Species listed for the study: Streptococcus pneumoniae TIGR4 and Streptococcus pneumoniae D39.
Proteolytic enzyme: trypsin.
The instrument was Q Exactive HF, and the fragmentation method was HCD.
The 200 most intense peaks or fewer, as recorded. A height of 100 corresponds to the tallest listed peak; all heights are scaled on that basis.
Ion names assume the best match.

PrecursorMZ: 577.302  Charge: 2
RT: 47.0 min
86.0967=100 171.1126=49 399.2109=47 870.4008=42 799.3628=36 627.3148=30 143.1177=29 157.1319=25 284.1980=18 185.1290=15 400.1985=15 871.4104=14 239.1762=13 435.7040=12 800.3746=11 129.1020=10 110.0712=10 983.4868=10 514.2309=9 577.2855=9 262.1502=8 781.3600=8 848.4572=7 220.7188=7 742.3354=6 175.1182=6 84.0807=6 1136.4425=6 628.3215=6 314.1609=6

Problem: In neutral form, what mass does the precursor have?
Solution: It is 1152.589 Da, since (m/z − 1.00728) × 2 gives that value.

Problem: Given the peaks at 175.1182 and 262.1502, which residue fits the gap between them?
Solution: Measured gap 87.0320 versus residue mass 87.0320: a match to serine (S).

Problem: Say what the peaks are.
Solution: 86.0967: Imm-L/I | 110.0712: Imm-H | 143.1177: a2 | 157.1319: internal AI-CO | 171.1126: b2 | 175.1182: y1 | 185.1290: internal AI | 262.1502: y2 | 284.1980: b3 | 314.1609: y5^2 | 399.2109: y3 | 435.7040: y8^2 | 514.2309: y4 | 627.3148: y5 | 628.3215: y5+i | 742.3354: y6 | 781.3600: y7-H2O | 799.3628: y7 | 870.4008: y8 | 871.4104: y8+i | 983.4868: y9

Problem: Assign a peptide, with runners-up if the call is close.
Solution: VAIAGDLDHSR
Match probability: 99%

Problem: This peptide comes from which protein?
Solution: Aspartate carbamoyltransferase catalytic subunit (pyrB, Q04K46, Streptococcus pneumoniae), residues 159 to 169.